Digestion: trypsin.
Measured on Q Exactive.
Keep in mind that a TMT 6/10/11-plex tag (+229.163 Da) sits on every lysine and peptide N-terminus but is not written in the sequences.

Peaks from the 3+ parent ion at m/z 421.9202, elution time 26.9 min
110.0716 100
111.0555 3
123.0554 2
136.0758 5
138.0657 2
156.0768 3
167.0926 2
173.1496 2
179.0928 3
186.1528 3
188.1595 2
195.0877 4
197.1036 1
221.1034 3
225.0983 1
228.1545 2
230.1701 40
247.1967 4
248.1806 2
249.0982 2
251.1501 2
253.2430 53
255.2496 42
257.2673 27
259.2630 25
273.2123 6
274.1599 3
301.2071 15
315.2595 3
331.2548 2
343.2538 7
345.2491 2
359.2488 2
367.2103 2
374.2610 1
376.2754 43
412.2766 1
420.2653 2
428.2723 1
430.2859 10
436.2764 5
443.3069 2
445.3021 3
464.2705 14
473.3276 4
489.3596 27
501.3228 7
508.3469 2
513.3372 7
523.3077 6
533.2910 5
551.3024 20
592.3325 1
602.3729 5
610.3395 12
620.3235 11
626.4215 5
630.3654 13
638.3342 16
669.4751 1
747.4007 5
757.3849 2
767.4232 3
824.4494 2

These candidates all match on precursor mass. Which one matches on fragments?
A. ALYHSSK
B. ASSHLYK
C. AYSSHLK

C, that is, AYSSHLK.

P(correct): 0.99
Explained peaks:
imm(H): 110.07
imm(Y): 136.08
internal SH-CO: 197.10
internal SH: 225.10
tag ion: 230.17
internal HL: 251.15
a1: 273.21
b1: 301.21
y1-NH3: 359.25
y1: 376.28
a2: 436.28
b2: 464.27
y2: 489.36
a3: 523.31
b3-H2O: 533.29
b3: 551.30
a4: 610.34
b4-H2O: 620.32
y3: 626.42
b4: 638.33
b5-H2O: 757.38